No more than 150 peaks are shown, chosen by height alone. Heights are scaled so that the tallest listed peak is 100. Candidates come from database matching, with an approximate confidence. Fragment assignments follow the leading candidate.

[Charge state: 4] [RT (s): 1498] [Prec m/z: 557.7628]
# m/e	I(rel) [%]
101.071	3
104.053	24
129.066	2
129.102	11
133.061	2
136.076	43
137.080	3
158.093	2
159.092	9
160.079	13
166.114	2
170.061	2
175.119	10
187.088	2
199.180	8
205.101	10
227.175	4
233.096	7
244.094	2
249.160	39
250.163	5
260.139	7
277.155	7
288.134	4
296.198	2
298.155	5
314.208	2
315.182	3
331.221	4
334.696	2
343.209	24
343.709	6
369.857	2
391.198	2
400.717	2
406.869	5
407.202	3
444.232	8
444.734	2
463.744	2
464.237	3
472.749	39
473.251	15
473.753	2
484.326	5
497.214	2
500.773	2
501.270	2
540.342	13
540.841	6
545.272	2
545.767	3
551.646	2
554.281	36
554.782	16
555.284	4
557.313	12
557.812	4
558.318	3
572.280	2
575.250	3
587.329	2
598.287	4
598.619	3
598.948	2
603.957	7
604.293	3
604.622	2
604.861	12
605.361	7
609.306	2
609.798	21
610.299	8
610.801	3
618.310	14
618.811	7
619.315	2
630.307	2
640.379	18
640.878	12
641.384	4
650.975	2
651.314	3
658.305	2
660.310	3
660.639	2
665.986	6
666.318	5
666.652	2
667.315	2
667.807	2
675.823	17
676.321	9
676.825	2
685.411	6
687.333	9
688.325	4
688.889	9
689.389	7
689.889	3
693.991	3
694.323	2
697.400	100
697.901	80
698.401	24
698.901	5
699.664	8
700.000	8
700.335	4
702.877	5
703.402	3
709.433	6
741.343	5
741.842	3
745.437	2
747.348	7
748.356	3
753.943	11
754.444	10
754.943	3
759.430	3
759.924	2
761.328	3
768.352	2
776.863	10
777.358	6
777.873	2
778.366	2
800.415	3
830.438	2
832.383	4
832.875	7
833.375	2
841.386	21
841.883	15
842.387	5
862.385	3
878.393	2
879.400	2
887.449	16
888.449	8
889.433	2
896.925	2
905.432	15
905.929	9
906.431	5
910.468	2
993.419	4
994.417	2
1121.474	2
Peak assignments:
mz,ion
175.119,y1 +R
331.221,y2 +R
166.114,y2 2+
685.411,y5 +KPE
343.209,y5 2+
472.749,y8 2+ +GSD
554.281,y9 2+ +Y
369.857,y9 3+
618.310,y10 2+ +Q
675.823,y11 2+ +D
741.343,y12 2+ +M
776.863,y13 2+ +A
841.386,y14 2+ +E
905.432,y15 2+ +K
603.957,y15 3+
665.986,y16 3+ +W
699.664,y17 3+ +T
233.096,b2 +MT
747.348,b6
878.393,b7 +M
993.419,b8 +D
497.214,b8 2+
1121.474,b9 +Q
158.093,y1-NH3
334.696,y5-NH3 2+
463.744,y8-H2O 2+
464.237,y8-NH3 2+
545.272,y9-H2O 2+
545.767,y9-NH3 2+
609.306,y10-H2O 2+
609.798,y10-NH3 2+
768.352,y13-NH3 2+
832.383,y14-H2O 2+
832.875,y14-NH3 2+
896.925,y15-NH3 2+
658.305,b5-H2O
205.101,a2
244.094,int DQ
260.139,int TW-CO
288.134,int TW
315.182,int WK
101.071,Q immonium
104.053,M immonium
136.076,Y immonium
159.092,W immonium
137.080,Y immonium isotope
343.709,y5 2+ isotope
473.251,y8 2+ isotope
473.753,y8 2+ 2nd isotope
554.782,y9 2+ isotope
555.284,y9 2+ 2nd isotope
604.293,y15 3+ isotope
604.622,y15 3+ 2nd isotope
610.299,y10-NH3 2+ isotope
610.801,y10-NH3 2+ 2nd isotope
618.811,y10 2+ isotope
619.315,y10 2+ 2nd isotope
666.318,y16 3+ isotope
666.652,y16 3+ 2nd isotope
676.321,y11 2+ isotope
676.825,y11 2+ 2nd isotope
700.000,y17 3+ isotope
700.335,y17 3+ 2nd isotope
741.842,y12 2+ isotope
748.356,b6 isotope
777.358,y13 2+ isotope
833.375,y14-NH3 2+ isotope
841.883,y14 2+ isotope
842.387,y14 2+ 2nd isotope
879.400,b7 isotope
905.929,y15 2+ isotope
906.431,y15 2+ 2nd isotope
994.417,b8 isotope
Call: MTWKEAMDQYGSDKPERR
Estimated confidence: very high
Chemical formula: C94H146N28O31S2; Theoretical neutral mass: 2227.0150 Da; Share of listed intensity explained: 49%; From protein: Aspartate--tRNA(Asp/Asn) ligase (aspS, B2UKU7); Position in protein: 280-297; Neutral mass: 2227.022 Da

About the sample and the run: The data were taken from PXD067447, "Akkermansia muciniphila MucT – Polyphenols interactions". Material from Akkermansia muciniphila ATCC BAA-835 was analysed. Sample details: strain: MucT (ATCC BAA-835); material: cells; medium: basal medium; treatment: vehicle control; time: 12 h. enzyme=trypsin. Tandem mass spectra were obtained on Orbitrap Exploris 480 by means of HCD fragmentation.